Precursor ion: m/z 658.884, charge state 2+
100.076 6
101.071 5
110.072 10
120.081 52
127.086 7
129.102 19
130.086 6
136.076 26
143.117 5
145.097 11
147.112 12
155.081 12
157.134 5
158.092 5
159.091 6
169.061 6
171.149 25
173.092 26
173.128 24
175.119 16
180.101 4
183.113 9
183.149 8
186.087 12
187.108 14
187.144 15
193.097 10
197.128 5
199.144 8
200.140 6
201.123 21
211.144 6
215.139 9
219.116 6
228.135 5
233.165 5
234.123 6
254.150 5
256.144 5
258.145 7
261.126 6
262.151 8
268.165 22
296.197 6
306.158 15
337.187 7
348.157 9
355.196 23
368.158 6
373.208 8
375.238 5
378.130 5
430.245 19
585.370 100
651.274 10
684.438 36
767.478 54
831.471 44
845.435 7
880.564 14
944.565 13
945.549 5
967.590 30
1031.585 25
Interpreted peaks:
175.12  y1 +R
262.15  y2 +S
375.24  y3 +L
585.37  y5 +PL
684.44  y6 +V
831.47  y7 +M(+15.99)
944.57  y8 +I
1031.59  y9 +S
173.09  b2 +AT
373.21  b4 +LS
158.09  y1-NH3
767.48  y7-CH4SO
880.56  y8-CH4SO
967.59  y9-CH4SO
155.08  b2-H2O
268.17  b3-H2O
355.20  b4-H2O
145.10  a2
348.16  int(SIM(+15.99))
Match: ATLSIM(+15.99)VPLLSR - very high
Modified residues: oxidation on M6 | Formula: C58H105N15O17S | Monoisotopic mass: 1315.7534 Da | Share of listed intensity explained: 50% | Bond coverage: 9 of 11 | Protein match: Translation elongation factor EF-3 (DASC09_002270, A0AAV5QDZ7) | Protein positions: 243-254 | Precursor neutral mass: 1315.753 Da

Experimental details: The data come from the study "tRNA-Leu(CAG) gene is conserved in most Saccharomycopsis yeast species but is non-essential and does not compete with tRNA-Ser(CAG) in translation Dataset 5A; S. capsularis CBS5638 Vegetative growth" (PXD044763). Organism(s): Saccharomycopsis capsularis. Cells scraped from YPD agar; Preomics iST lysis, LysC/trypsin digestion, with or without iST column fractionation; C18 nanoLC (60 or 180 min gradient) on Q Exactive, data-dependent top-12 HCD. Conditions of this sample: strain: CBS5638; material: cells; time: 3 days (vegetative growth); medium: YPD agar. For digestion, trypsin was used. Analysis was carried out on Q Exactive. The peak lists were processed by MaxQuant, which moves fragments of known charge to their 1+ m/z.